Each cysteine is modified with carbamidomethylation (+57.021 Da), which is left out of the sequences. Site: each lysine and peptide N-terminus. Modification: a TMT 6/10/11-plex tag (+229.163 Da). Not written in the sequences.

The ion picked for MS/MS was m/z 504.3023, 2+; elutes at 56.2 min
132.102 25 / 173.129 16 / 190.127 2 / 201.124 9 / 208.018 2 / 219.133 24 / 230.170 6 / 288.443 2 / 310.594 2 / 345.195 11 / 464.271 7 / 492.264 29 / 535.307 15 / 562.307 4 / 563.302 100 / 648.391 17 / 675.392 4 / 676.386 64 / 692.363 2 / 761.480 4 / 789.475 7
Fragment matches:
ion	m/z
y1	132.102
y2-H2O	201.124
y2	219.133
whole tag	230.170
b1	345.195
a2	464.271
b2	492.264
a3	535.307
b3	563.302
a4	648.391
b4	676.386
a5	761.480
b5	789.475
Potential peptides:
1. DFALLSL - 0.99
PTMs: only the fixed ones | Molecular formula: C45[13C]4H79N8[15N]O13 | Monoisotopic mass: 1006.5902 Da | Precursor error: -0.1 ppm | Explained intensity: 90% | Precursor neutral mass: 1006.590 Da

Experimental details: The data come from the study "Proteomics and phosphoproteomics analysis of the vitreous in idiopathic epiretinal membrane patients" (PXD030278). Sampled organism(s): Homo sapiens. Sample conditions: material: vitreous humor. Digestion: trypsin. Fragmentation by HCD; spectra measured on Orbitrap Exploris 480.